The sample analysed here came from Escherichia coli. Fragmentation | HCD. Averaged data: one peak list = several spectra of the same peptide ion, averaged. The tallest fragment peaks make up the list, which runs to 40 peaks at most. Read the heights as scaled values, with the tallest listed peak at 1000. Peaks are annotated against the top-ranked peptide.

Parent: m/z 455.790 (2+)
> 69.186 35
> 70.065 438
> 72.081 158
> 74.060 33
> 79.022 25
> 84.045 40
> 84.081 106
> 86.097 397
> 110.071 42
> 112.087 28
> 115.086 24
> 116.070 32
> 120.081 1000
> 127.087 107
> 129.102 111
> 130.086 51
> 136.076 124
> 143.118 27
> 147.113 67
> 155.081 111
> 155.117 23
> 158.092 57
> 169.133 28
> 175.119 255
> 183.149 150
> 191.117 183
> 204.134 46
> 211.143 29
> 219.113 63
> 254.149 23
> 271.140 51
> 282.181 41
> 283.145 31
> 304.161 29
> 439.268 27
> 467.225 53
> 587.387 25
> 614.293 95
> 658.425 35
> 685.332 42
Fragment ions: 147.11 y_1+, 204.13 y_2+, 211.14 b_2+, 282.18 b_3+, 129.10 y_1-H2O+, 130.09 y_1-NH3+, 183.15 a_2+, 271.14 internal AQA, 70.07 immonium P, 84.05 immonium Q-NH3, 84.08 immonium K-NH3, 86.10 immonium L/I
Best candidate: PIAQALIGK (confidence 99%)
Mods: none
Matched intensity: 36%
Bond coverage: 4 of 8
Protein match: Enolase (eno, P0A6P9)
Species: Escherichia coli
Order not fixed by the main ion series: P1-I2, Q4-I7